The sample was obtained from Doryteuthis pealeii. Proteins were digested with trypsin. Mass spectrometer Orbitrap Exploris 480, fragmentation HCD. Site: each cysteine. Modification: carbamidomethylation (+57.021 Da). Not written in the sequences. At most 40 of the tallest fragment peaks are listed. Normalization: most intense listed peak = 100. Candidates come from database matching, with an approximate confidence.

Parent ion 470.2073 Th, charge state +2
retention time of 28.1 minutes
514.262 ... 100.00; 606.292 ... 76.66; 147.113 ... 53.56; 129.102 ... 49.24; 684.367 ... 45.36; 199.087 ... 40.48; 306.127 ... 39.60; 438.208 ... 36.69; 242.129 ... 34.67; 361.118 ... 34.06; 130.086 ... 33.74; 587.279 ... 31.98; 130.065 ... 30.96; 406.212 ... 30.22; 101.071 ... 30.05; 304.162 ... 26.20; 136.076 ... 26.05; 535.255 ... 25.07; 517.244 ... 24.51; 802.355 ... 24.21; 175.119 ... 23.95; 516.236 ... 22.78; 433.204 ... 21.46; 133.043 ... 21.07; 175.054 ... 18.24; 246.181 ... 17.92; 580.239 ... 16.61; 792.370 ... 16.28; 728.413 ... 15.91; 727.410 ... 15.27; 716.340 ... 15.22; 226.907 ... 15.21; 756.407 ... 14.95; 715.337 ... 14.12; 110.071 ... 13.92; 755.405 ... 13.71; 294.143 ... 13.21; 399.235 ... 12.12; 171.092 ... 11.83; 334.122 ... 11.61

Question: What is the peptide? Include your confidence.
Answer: M[+15.9949]WAECVK (0.99)

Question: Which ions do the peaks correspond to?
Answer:
y(5)	606.29
y(1)	147.11
y(1)-H2O	129.10
a(2)	306.13
precursor-CH4SO++	438.21
int AEC	361.12
y(1)-NH3	130.09
y(3)	406.21
y(4)	535.26
y(4)-H2O	517.24
imm C(cam)	133.04
y(2)	246.18
y(6)	792.37
b(2)	334.12

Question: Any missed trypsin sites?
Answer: None.

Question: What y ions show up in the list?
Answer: y1, y2, y3, y4, y5 and y6.